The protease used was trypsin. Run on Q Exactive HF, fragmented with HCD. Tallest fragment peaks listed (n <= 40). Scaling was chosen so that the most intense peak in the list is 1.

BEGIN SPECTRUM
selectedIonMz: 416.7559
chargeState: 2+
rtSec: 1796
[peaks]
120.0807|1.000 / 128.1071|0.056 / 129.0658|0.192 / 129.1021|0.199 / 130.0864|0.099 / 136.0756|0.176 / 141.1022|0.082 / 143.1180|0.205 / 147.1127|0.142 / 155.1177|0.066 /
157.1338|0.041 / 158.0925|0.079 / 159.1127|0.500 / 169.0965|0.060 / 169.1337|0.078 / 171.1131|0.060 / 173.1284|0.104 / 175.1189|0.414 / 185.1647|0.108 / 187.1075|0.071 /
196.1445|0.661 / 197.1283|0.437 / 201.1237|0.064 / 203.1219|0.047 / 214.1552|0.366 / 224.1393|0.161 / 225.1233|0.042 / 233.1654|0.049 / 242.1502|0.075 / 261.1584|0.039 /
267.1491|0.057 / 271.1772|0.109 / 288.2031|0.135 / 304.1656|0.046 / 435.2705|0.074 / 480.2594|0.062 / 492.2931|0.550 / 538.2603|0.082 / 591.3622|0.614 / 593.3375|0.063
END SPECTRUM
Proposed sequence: QIVGFLR, probability 99%
Modified residues: none
Chemical formula: C39H65N11O9
Backbone bonds with an ion: 5 of 6
Measured neutral mass: 831.497 Da
Order not shown by the fragments: Q1-I2
Peaks accounted for: 175.1189 y1 +R | 288.2031 y2 +L | 435.2705 y3 +F | 492.2931 y4 +G | 591.3622 y5 +V | 242.1502 b2 +QI | 158.0925 y1-NH3 | 271.1772 y2-NH3 | 224.1393 b2-H2O | 225.1233 b2-NH3 | 214.1552 a2 | 233.1654 int. FL-CO | 261.1584 int. FL | 304.1656 int. VGF | 120.0807 immonium F